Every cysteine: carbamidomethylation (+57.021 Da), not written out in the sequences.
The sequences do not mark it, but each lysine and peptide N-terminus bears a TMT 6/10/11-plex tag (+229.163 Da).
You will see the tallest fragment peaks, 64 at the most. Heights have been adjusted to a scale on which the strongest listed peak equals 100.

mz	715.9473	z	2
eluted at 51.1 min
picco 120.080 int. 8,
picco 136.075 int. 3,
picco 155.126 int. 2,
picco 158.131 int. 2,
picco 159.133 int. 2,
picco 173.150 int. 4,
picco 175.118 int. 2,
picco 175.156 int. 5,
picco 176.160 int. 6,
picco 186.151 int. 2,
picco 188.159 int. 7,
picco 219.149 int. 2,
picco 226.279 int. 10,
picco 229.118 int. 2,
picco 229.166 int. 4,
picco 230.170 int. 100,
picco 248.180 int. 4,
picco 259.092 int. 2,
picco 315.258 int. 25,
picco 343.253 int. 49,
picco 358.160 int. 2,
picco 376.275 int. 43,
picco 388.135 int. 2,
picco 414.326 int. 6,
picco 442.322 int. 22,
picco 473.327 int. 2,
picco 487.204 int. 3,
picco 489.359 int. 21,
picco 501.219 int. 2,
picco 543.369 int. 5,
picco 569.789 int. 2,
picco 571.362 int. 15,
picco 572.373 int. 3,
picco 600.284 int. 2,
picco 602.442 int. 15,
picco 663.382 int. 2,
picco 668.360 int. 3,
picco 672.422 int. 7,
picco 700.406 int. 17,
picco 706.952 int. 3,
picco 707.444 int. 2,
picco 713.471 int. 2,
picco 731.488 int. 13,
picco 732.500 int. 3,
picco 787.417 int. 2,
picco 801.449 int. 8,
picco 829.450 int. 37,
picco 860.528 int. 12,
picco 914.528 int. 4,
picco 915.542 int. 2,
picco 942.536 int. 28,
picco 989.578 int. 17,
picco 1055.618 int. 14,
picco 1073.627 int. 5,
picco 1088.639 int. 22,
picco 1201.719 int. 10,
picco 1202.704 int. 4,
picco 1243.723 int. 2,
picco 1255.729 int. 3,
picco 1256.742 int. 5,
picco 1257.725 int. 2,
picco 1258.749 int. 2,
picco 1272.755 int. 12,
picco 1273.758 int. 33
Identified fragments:
tag ion: 230.17
b(1): 343.25
y(1): 376.28
b(5): 829.45
b(6): 942.54
a(1): 315.26
b(2): 442.32
y(7): 1088.64
y(2): 489.36
y(6): 989.58
b(4): 700.41
b(3): 571.36
y(3): 602.44
b(7): 1055.62
y(4): 731.49
y(5): 860.53
a(5): 801.45
a(2): 414.33
a(3): 543.37
int. VEEE: 487.20
int. VE: 229.12
int. EE: 259.09
y(4)-H2O: 713.47
int. EEE: 388.14
int. EEEL: 501.22
int. VEE: 358.16
Call: LVEEELLK, probability 99%
Chemical formula: C60[13C]8H117N11[15N]2O19; Calculated monoisotopic mass: 1429.8798 Da; Intensity explained: 74%; Protein match: HIRA-interacting protein 3 (HIRIP3, Q9BW71); Species: Homo sapiens; Precursor neutral mass: 1429.880 Da

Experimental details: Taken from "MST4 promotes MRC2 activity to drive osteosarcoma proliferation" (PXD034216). Sample species: Homo sapiens. The proteins had been digested by trypsin. Spectra were recorded on Orbitrap Fusion using HCD fragmentation.